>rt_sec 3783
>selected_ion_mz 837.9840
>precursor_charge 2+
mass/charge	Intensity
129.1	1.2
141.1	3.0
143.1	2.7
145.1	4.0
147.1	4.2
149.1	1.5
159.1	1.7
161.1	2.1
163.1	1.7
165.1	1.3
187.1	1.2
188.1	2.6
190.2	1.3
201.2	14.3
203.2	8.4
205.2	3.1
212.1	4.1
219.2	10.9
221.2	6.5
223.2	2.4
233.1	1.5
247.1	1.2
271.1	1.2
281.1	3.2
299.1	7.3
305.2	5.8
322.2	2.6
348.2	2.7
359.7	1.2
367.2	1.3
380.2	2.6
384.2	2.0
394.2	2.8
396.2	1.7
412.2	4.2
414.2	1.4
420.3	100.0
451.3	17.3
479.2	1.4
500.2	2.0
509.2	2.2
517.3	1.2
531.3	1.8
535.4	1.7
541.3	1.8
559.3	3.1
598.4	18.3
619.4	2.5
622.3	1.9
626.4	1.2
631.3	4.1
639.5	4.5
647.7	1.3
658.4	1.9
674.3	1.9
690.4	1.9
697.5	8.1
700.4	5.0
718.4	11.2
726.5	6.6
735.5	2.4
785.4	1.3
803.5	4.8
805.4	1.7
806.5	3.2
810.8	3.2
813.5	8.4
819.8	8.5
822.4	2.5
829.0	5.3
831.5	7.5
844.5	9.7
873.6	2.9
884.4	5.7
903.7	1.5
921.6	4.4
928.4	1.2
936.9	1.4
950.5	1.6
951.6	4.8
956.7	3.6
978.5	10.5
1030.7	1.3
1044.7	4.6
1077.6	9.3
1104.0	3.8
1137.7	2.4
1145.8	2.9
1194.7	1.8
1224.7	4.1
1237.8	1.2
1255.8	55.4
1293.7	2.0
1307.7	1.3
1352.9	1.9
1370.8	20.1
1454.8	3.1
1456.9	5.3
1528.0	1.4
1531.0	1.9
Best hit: [iTRAQ8plex]-DPNSIFVFK[iTRAQ8plex]
Certainty: firm, 99%
Modified residues: an iTRAQ 8-plex tag on the N-terminus and an iTRAQ 8-plex tag on K9; Calculated monoisotopic mass: 1673.9602 Da; Mass error: -4.0 ppm; Matched intensity: 53%; Bonds covered: 7 of 8; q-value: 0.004; Order taken from the database: P2-N3
Marked peaks: y1 (451.3), y2 (598.4), y3 (697.5), y4 (844.5), y6 (1044.7), y8 (1255.8), b1 (420.3), b3 (631.3), b4 (718.4), b5 (831.5), b6 (978.5), b7 (1077.6), b8 (1224.7), y8-H2O 2+ (619.4), b4-H2O (700.4), b5-H2O (813.5), a5 (803.5), precursor-H2O 2+ (829.0)

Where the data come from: This sample is of Vitis vinifera origin. Recorded for this sample: strain: 41B embryogenic cell line; material: nuclei of embryogenic suspension cells; medium: half-strength MS medium with glycerol, maltose and naphthoxyacetic acid; extract: NaCl fraction (nucleosolic proteins); itraq mix: wild type (4 channels) and VvMSA-RNAi (4 channels). Peptides were produced with trypsin as the protease. Spectra from LTQ Orbitrap Velos. Low-resolution MS/MS; allow 0.5 m/z on fragment masses.